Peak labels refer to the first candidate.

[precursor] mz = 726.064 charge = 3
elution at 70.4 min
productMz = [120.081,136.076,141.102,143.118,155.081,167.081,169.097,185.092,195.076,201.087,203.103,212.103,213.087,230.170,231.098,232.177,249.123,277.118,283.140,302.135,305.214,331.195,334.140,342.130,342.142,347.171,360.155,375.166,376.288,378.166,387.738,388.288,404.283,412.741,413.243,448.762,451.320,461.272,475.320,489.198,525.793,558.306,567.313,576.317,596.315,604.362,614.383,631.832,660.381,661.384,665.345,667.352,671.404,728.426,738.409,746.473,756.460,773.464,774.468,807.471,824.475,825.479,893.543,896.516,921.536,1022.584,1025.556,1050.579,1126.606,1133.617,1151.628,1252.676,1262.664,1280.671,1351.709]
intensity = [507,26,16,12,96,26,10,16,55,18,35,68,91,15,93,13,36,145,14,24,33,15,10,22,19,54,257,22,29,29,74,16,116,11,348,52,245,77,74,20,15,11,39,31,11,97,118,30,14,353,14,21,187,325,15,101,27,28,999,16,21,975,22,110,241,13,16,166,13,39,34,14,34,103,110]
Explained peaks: Imm-F 120.081, Imm-Y 136.076, int AP-CO 141.102, int PG 155.081, int AP 169.097, int AE 201.087, int ET-CO 203.103, int PGG 212.103, int ET-H2O 213.087, int ET 231.098, int FE-CO 249.123, int FE 277.118, int APGG 283.140, int TEA 302.135, intact tag 305.214, int FET-H2O 360.155, int PGGY 375.166, a1 376.288, int FET 378.166, b1 404.283, y5 2+ 413.243, y6 2+ 448.762, y1 451.320, b2 475.320, b3 604.362, y2 614.383, b4 661.384, y3 671.404, y4 728.426, a5 746.473, b5-H2O 756.460, b5 774.468, y5 825.479, a6 893.543, y6 896.516, b6 921.536, a7 1022.584, y7 1025.556, b7 1050.579, y8 1126.606, b8-H2O 1133.617, b8 1151.628, a9 1252.676, b9-H2O 1262.664, b9 1280.671, b10 1351.709
Suggested sequence: [+304.2071]-VAEGIFETEAPGGYK[+304.2071]
Estimated probability: 99%
Modified residues: a TMTpro tag on the N-terminus and a TMTpro tag on K15; Elemental formula: C87[13C]14H156N18[15N]4O30; Cleavages seen: 14 of 14; Precursor neutral mass: 2175.170 Da; Residues whose order the peaks leave open: none

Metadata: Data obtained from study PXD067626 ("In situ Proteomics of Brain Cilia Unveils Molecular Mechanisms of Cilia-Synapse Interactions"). Sample species: Mus musculus. Sample conditions: extract: streptavidin-enriched biotinylated proteins; fraction: fraction 5. Digestion was done with trypsin. MS2 fragmentation method: HCD.